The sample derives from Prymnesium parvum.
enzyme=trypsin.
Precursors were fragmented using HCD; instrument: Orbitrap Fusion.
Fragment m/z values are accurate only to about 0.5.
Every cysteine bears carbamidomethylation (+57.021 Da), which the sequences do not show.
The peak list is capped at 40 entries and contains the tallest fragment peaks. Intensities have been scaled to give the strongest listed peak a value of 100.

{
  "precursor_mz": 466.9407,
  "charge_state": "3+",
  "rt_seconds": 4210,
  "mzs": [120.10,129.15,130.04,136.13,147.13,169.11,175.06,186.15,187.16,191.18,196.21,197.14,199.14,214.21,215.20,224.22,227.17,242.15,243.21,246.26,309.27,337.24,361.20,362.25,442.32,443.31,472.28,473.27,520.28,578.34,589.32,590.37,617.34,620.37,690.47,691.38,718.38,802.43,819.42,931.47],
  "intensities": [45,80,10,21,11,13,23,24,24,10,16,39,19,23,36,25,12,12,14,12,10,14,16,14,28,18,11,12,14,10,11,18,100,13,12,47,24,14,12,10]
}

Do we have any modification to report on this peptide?
No.

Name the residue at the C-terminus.
Arginine, i.e. R.

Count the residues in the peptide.
Residues: 12.

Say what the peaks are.
y1+ = 175.06, a2+ = 214.21, b2-H2O+ = 224.22, b2+ = 242.15, y5++ = 309.27, b3-H2O+ = 337.24, y4+ = 520.28, y5+ = 617.34, y7+ = 802.43, y8+ = 931.47

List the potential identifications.
QLILEGKPTMLR
Estimated confidence: very strong

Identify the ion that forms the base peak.
Ion: y5+. m/z: 617.34. Corresponds to the last 5 residues (PTMLR), charge 1+.

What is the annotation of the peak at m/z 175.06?
The peak at m/z 175.06 is the ion y1+, which here means the last residue (R), charge 1+.